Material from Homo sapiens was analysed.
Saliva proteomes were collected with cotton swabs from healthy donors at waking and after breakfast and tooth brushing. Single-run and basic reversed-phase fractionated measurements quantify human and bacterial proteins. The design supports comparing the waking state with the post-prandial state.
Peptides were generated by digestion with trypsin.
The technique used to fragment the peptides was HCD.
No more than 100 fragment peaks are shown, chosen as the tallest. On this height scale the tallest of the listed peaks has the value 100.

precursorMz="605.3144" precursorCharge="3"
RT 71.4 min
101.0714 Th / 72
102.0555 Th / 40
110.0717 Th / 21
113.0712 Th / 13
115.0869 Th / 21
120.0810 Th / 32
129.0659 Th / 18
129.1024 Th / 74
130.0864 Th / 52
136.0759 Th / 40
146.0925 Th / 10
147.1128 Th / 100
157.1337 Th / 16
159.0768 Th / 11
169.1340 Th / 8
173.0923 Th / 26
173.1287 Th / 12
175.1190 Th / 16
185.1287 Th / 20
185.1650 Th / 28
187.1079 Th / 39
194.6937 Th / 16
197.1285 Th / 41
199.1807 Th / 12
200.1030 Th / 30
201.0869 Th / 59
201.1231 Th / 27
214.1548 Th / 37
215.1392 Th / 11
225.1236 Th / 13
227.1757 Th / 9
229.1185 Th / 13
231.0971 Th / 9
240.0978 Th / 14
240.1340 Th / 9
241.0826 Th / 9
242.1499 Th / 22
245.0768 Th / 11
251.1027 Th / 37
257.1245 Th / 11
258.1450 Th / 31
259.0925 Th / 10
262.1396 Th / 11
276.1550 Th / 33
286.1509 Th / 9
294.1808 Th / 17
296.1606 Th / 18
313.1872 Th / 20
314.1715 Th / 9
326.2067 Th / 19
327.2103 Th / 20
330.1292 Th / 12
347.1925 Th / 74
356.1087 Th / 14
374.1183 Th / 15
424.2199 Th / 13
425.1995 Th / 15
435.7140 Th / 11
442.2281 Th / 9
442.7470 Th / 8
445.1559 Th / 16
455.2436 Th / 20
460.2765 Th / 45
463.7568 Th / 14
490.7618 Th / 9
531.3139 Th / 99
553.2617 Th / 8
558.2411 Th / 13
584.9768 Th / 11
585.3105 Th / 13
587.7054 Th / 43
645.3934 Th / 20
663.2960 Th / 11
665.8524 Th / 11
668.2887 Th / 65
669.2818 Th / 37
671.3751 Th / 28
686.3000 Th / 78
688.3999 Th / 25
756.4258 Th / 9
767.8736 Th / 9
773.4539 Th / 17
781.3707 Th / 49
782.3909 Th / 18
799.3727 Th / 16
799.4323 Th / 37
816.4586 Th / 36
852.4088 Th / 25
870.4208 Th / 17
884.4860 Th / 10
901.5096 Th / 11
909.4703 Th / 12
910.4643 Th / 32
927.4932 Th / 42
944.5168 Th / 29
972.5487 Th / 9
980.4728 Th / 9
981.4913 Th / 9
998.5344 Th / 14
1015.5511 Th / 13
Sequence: QLAEEDLAQQR[Deamidated]ALAEK
Confidence: 0.99
Not ruled out: none in contention
Elemental formula: C76H128N22O29
Monoisotopic mass: 1812.9218 Da
Protein's organism: Homo sapiens
Precursor neutral mass: 1812.921 Da
Residues whose order the peaks leave open: Q1-L2, E5-D6
Explained peaks: 101.0714 a1, 102.0555 immonium E, 129.1024 y1-H2O, 130.0864 y1-NH3, 147.1128 y1, 157.1337 LA-CO internal, 173.0923 AE-CO internal, 185.1287 LA internal, 200.1030 AQ internal, 201.0869 AE internal, 201.1231 DL-CO internal, 214.1548 a2, 225.1236 b2-NH3, 229.1185 DL internal, 231.0971 EE-CO internal, 241.0826 EE-H2O internal, 242.1499 b2, 245.0768 ED internal, 257.1245 QQ internal, 258.1450 y2-H2O, 259.0925 EE internal, 276.1550 y2, 286.1509 QR[Deamidated] internal, 296.1606 b3-NH3, 313.1872 b3, 314.1715 LAE internal, 330.1292 AEE internal, 347.1925 y3, 356.1087 EED-H2O internal, 374.1183 EED internal, 424.2199 b4-H2O, 425.1995 b4-NH3, 442.2281 b4, 445.1559 AEED internal, 460.2765 y4, 463.7568 y8-H2O 2+, 531.3139 y5, 553.2617 b5-H2O, 668.2887 b6-H2O, 671.3751 y6-NH3, 686.3000 b6, 688.3999 y6, 781.3707 b7-H2O, 799.4323 y7-NH3, 816.4586 y7, 852.4088 b8-H2O, 870.4208 b8, 927.4932 y8-NH3, 944.5168 y8, 980.4728 b9-H2O, 998.5344 y9-NH3, 1015.5511 y9